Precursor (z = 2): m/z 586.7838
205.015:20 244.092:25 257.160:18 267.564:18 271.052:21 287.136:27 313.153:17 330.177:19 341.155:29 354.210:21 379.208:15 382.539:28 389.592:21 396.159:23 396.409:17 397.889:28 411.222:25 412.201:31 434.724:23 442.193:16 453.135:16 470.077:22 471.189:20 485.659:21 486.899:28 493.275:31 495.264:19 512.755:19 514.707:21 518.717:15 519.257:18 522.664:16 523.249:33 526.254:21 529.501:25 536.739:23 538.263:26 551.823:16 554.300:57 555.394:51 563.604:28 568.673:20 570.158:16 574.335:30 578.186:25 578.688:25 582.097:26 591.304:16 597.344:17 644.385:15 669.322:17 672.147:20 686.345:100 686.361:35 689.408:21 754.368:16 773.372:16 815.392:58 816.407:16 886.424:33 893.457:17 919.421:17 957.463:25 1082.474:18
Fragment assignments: 244.092 [y2-H2O], 287.136 [b3], 412.201 [b8-NH3 2+], 669.322 [y6-NH3], 686.345 [y6], 815.392 [y7], 886.424 [y8], 957.463 [y9]
Proposed peptide: TNAAEPQKAEN
How sure: 90%
Calculated mass: 1171.5469 Da
Precursor mass error: +5.2 ppm
Bond coverage: 4 of 10
Precursor neutral mass: 1171.553 Da
Order not fixed by the main ion series: T1-N2, P6-N11

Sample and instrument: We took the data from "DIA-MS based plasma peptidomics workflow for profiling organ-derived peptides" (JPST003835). Derived from Mus musculus. Experimental condition: material: cerebellum; extract: endogenous peptide extract. The peptides were analyzed without enzymatic digestion. Mass spectrometer: timsTOF HT.